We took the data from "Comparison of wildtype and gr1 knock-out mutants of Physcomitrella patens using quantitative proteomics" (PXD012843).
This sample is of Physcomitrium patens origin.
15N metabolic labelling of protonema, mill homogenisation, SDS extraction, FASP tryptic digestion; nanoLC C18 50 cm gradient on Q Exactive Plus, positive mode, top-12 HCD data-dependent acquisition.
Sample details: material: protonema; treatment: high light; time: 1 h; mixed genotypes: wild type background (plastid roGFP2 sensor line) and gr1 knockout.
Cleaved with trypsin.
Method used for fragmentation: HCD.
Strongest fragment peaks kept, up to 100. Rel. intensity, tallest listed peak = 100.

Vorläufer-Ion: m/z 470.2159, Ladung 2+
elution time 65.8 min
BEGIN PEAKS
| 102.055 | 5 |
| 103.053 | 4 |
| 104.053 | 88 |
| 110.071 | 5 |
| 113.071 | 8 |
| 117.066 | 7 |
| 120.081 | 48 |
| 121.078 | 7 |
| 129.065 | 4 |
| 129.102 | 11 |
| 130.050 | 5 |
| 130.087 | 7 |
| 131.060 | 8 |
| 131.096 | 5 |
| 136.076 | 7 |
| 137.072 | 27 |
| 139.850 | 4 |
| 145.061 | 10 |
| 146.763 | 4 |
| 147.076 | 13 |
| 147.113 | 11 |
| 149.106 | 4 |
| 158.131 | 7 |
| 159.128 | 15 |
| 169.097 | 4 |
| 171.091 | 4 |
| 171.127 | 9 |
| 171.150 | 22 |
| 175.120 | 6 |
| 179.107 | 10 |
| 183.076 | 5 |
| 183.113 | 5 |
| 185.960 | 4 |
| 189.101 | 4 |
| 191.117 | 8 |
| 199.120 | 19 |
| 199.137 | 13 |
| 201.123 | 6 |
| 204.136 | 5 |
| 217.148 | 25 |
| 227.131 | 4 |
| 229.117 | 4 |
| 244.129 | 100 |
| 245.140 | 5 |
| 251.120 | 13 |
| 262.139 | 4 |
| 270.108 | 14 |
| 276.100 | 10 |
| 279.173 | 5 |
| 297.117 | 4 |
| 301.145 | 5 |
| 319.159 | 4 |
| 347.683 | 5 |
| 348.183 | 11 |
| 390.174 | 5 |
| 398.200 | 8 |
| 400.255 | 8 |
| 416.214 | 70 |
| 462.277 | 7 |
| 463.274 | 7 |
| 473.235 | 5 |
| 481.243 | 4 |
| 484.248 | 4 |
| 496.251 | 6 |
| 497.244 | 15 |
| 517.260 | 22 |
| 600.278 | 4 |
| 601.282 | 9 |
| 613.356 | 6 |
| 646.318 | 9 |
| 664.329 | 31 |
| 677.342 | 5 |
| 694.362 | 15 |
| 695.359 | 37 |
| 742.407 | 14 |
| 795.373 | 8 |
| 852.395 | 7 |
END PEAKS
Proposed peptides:
#1 SGMFTPGDK (99%)
PTMs: none; Chemical formula: C40H62N10O14S; Calculated monoisotopic mass: 938.4168 Da; Precursor error: +0.5 ppm; Explained intensity: 50%; From protein: PDZ domain-containing protein (LOC112272708, A0A2K1IYJ7); Protein positions: 125-133; Protein's organism: Physcomitrium patens; Precursor neutral mass: 938.417 Da
Assignments: {"147.113": "y1 +K", "262.139": "y2 +D", "319.159": "y3 +G", "416.214": "y4 +P", "517.260": "y5 +T", "664.329": "y6 +F", "795.373": "y7 +M", "852.395": "y8 +G", "145.061": "b2 +SG", "276.100": "b3 +M", "129.102": "y1-H2O", "130.087": "y1-NH3", "244.129": "y2-H2O", "301.145": "y3-H2O", "398.200": "y4-H2O", "646.318": "y6-H2O", "117.066": "a2", "270.108": "PGD internal", "104.053": "imm M", "120.081": "imm F"}